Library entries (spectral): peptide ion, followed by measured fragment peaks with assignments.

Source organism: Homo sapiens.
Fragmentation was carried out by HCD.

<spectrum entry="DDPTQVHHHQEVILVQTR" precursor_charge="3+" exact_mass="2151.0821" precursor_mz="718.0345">
<mass>641.352 110.072 136.076 129.103 653.788 616.376 175.119 729.460 748.909 680.382 1085.636 798.947 912.998 957.578 147.113 547.761 961.523 828.534 557.236 201.124 709.326 597.297 635.678 611.852 628.276 203.067 199.108 185.165 185.056 101.072 288.204 503.297 327.167 130.086 120.081 1222.692 699.798 298.152 171.113 853.965 563.296 461.217 663.292 483.242 662.789 104.054 798.444 155.082 230.078 862.477 215.140 276.168 654.346 612.667 712.318 713.035 185.093 708.830 917.987 275.125 702.838 584.301 837.425 270.182 640.316 209.104 703.815 945.446 534.315 113.108 213.088 115.087 247.132 309.158 100.113 260.089 317.111 364.752 810.362 244.167 1714.633 378.687 201.087 169.977 231.098 265.119 589.232 405.212 573.781 656.289 388.547 691.312 227.176 100.077 213.160 110.450 126.781 328.529 486.275 663.361</mass>
<rel>100 75 59 56 55 53 47 47 41 37 34 33 32 30 29 29 28 27 27 26 24 24 23 21 21 21 21 21 20 20 20 20 19 13 12 12 12 11 11 11 10 10 10 9 9 9 9 9 9 9 8 8 8 8 8 8 8 8 8 8 8 7 7 7 7 7 7 7 7 7 7 7 7 7 7 7 7 7 6 6 6 6 6 6 6 6 6 6 6 6 6 6 6 6 6 6 5 5 5 5</rel>
<assignment>"y16^3" "Imm-H" "" "" "b11-H2O^2" "y5" "y1" "y6" "y12^2" "y11^2" "y9" "" "y15^2" "y8" "" "" "y16^2" "y7" "" "" "" "" "" "y10^2" "" "a2" "" "" "" "Imm-Q" "" "y4" "internal PTQ" "" "" "y10" "" "" "" "y14-NH3^2" "internal PTQVH" "" "b11^2 13C" "" "b11^2" "" "y13^2" "" "" "y14^2" "" "y2" "" "" "b12^2" "" "" "" "" "" "" "" "" "" "" "" "b12-NH3^2" "" "y9-H2O^2" "" "" "" "" "internal PTQ-H2O" "" "" "" "" "" "" "" "" "" "" "" "" "" "" "" "b6" "" "" "" "" "" "" "" "" "y4-NH3" ""</assignment>
</spectrum>
P(correct): 0.99

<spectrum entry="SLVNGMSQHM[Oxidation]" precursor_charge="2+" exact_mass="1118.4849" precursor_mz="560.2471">
<mass>173.128 201.123 303.111 706.262 820.305 518.202 756.307 642.264 239.114 309.155 803.279 919.371 951.495 739.282 369.222 110.071 655.260 214.118 169.097 255.169 482.307 757.286 300.191 221.102 454.200 141.102 175.118 855.373 353.154 285.101 649.239 541.215 785.267 166.052 129.102 838.345 902.346 413.158 513.222 128.107 271.140 197.092 850.319 854.442 627.264 414.140 585.243 249.097 786.259 721.271 335.144 173.092 500.189 537.692 638.235 754.321 147.112 708.252 210.087 185.164 172.071 431.166 282.181 465.155 350.145 802.302 427.724 347.173 738.301 145.097 538.202 726.336 379.198 120.081 949.390 186.123 272.170 213.160 610.240 468.092 227.174 248.160 117.102 219.112 373.119 597.333 901.369 130.086 611.270 805.273 737.304 267.114 688.251 825.416 712.338 514.231 248.114 195.112 384.627 613.259</mass>
<rel>100 58 29 21 20 19 14 11 9 9 9 8 8 7 7 7 6 6 6 5 5 5 5 5 5 5 4 4 4 4 4 4 4 4 4 4 4 3 3 3 3 3 3 3 3 3 3 3 3 3 3 3 3 3 3 3 2 2 2 2 2 2 2 2 2 2 2 2 2 2 2 2 2 2 2 2 2 2 2 1 1 1 1 1 1 1 1 1 1 1 1 1 1 1 1 1 1 1 1 1</rel>
<assignment>"a2" "b2" "y2" "y6" "y7" "y4" "y7-CH4SO" "y6-CH4SO" "y2-CH4SO" "" "y7-NH3" "y8" "" "" "" "Imm-H" "" "internal VN" "" "" "" "" "b3" "" "y4-CH4SO" "" "" "y8-CH4SO" "internal SQH" "y2-H2O" "y5" "" "" "y1" "" "" "y8-NH3" "y3-H2O" "" "" "internal VNG" "" "" "" "" "y3-NH3" "y5-CH4SO" "" "" "" "internal SQH-H2O" "" "y4-H2O" "" "" "" "" "" "" "internal LV-CO" "internal NG" "y3" "b3-H2O" "" "" "y7-H2O" "" "" "" "" "" "" "" "" "" "internal VN-CO" "" "internal LV" "" "" "" "" "" "" "" "" "y8-H2O" "" "" "" "" "" "y6-H2O" "" "" "" "" "" "" ""</assignment>
</spectrum>
P(correct): 0.99